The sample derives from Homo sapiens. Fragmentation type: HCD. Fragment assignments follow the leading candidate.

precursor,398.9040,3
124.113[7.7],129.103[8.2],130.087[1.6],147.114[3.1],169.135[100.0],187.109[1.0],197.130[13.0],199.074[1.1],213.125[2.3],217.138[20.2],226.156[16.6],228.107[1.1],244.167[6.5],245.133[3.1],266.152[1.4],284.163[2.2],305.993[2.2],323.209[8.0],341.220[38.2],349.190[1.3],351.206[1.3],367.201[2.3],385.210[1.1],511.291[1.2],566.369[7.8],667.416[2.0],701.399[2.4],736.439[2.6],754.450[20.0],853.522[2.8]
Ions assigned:
129.103: y1-H2O+
130.087: y1-NH3+
147.114: y1+
217.138: a2+
226.156: y2-H2O+
244.167: y2+
245.133: b2+
266.152: PVS-H2O internal
284.163: PVS internal
323.209: y3-H2O+
341.220: y3+
385.210: PVST internal
566.369: y5+
667.416: y6+
736.439: y7-H2O+
754.450: y7+
853.522: y8+
Top hit: LMPVSTPKPPK
P(correct): 99%
Modifications: none
Elemental formula: C55H95N13O14S
Mass error: +5.0 ppm
Source protein: Glucocorticoid modulatory element-binding protein 1 (GMEB1, Q9Y692)
Protein positions: 368-378
Precursor neutral mass: 1193.690 Da
Order not fixed by the main ion series: L1-M2, P7-K8